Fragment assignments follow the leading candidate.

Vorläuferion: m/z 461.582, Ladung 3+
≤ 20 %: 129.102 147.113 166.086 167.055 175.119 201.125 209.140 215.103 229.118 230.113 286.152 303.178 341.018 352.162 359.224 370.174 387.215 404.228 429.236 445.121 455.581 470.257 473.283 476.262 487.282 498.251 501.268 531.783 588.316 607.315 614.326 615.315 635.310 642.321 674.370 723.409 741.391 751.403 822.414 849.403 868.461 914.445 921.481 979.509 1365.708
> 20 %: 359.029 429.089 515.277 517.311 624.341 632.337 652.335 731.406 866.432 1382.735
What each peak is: 175.119 -> y1+; 201.125 -> DI-CO internal; 215.103 -> VD internal; 229.118 -> DI internal; 230.113 -> TQ internal; 286.152 -> y2-NH3+; 303.178 -> y2+; 352.162 -> HVD internal; 359.224 -> a3+; 387.215 -> b3+; 404.228 -> y3+; 429.236 -> VDIT internal; 455.581 -> p-H2O+++; 487.282 -> a4+; 498.251 -> b4-NH3+; 515.277 -> b4+; 517.311 -> y4+; 531.783 -> b9-H2O++; 614.326 -> y5-H2O+; 615.315 -> y5-NH3+; 624.341 -> a5+; 632.337 -> y5+; 635.310 -> b5-NH3+; 652.335 -> b5+; 723.409 -> a6+; 731.406 -> y6+; 751.403 -> b6+; 849.403 -> b7-NH3+; 866.432 -> b7+; 868.461 -> y7+; 979.509 -> b8+; 1382.735 -> p+
Match: RVMQHVDITQR, 99%
Formula: C57H99N21O17S
Backbone bonds with an ion: 8 of 10
From protein: Prefoldin subunit 1 (LOC113495979, A0A7E5VR98)
Location: 39-49
Protein's organism: Trichoplusia ni
Observed mass: 1381.724 Da
Residues the ladder does not order: R1-M3

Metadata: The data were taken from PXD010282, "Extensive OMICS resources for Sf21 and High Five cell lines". The study's record names Spodoptera frugiperda and Trichoplusia ni. Proteolytic enzyme: trypsin. Multiply charged fragments may be listed at their singly charged m/z, since the data were charge-deconvoluted.